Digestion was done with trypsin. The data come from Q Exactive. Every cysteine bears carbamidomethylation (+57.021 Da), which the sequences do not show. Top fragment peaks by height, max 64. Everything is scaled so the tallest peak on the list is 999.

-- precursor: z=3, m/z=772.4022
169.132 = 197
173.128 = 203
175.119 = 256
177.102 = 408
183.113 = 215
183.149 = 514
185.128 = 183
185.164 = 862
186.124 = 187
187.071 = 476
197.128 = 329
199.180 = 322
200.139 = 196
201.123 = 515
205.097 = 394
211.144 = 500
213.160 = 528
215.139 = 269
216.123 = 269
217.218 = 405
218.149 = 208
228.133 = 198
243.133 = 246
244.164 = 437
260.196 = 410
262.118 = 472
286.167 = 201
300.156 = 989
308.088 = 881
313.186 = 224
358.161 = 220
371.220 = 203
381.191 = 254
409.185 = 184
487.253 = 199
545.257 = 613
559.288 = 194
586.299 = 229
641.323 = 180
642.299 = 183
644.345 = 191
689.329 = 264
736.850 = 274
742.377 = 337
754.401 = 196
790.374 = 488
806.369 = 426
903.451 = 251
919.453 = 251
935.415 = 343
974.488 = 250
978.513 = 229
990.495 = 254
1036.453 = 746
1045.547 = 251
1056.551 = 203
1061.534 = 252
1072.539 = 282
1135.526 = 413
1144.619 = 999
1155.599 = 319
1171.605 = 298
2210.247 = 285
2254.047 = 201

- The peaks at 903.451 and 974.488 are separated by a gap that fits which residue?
  With a residue mass of 71.037, alanine (A) matches the gap of 71.037.

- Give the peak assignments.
  * 1144.62 = y11
* 185.16 = a2
* 213.16 = b2
* 790.37 = y7
* 244.16 = y2
* 1171.61 = b12
* 1072.54 = b11
* 689.33 = y6
* 903.45 = y8
* 1045.55 = y10
* 974.49 = y9
* 978.51 = y20++
* 358.16 = internal LED
* 487.25 = y4
* 228.13 = internal GGL
* 644.35 = b7

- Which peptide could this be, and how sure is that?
  VLM[Oxidation]GGGLLEDAVVAAITAMNEPK - 0.99
Probably co-isolated: GFGFVTFENPDDAK, charge 2, m/z 772.36; its peaks: b2 205.10, y2 218.15, b3 262.12, b4 409.19, y5 545.26, y8 935.42, y10 1135.53